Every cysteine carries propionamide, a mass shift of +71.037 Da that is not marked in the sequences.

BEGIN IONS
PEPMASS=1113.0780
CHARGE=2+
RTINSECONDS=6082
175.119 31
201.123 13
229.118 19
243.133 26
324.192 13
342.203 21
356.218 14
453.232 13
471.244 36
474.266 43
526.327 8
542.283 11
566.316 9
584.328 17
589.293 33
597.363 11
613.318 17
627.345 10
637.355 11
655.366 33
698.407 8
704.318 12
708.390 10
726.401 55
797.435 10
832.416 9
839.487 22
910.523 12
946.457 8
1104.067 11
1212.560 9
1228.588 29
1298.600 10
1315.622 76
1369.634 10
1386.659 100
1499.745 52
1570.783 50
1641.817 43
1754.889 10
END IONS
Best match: EVLELAALASNPANKDDAIDR (99%)
Modifications: none
Chemical formula: C94H157N27O35
Theoretical neutral mass: 2224.1335 Da
Precursor error: +3.6 ppm
Bond coverage: 15 of 20
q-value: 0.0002
Source protein: Plasma membrane ATPase (PANT1444_LOCUS19068, A0A7S0I0Q1)
Residues: 354-374
Peak identities: 1386.659 is y13; 1315.622 is y12; 726.401 is b7; 1499.745 is y14; 1570.783 is y15; 1641.817 is y16; 474.266 is y4; 471.244 is b4; 589.293 is y5; 655.366 is b6; 175.119 is y1; 1228.588 is y11; 243.133 is internal LE; 839.487 is b8; 342.203 is b3; 229.118 is b2; 584.328 is b5; 356.218 is internal LEL; 324.192 is b3-H2O; 453.232 is b4-H2O; 201.123 is a2; 910.523 is b9; 704.318 is y6; 1104.067 is p-H2O²⁺; 637.355 is b6-H2O; 1754.889 is y17; 1298.600 is y12-NH3; 708.390 is b7-H2O; 1369.634 is y13-NH3; 566.316 is b5-H2O; 832.416 is y7; 698.407 is a7; 946.457 is y8

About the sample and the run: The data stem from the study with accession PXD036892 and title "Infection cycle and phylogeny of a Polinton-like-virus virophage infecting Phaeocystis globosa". Sample details: method: Q Exactive HF. Digestion: trypsin. Precursors were fragmented using HCD.